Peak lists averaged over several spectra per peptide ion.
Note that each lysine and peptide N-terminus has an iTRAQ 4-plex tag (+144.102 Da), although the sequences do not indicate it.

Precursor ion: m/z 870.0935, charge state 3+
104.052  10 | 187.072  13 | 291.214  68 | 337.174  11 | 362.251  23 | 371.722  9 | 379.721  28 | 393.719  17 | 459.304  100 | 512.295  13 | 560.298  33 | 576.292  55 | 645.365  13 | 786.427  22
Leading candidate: M[+15.9949]GINPIMMSAGELESGNAGEPAK (prob. 90%)
Modified residues: oxidation on M1 | Molecular formula: C103[13C]6H182N28[15N]2O37S3 | Organism: Arabidopsis thaliana | Residues the ladder does not order: M1-N4, P5-I6, M7-A18, G19-E20
Fragment annotation: Imm-M 104.05, internal-GE 187.07, y1 291.21, y2 362.25, y3 459.30, b4-CH4SO 512.30, b4 576.29, y5 645.37, b6 786.43

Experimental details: Source organism: Arabidopsis thaliana. The method of fragmentation was HCD.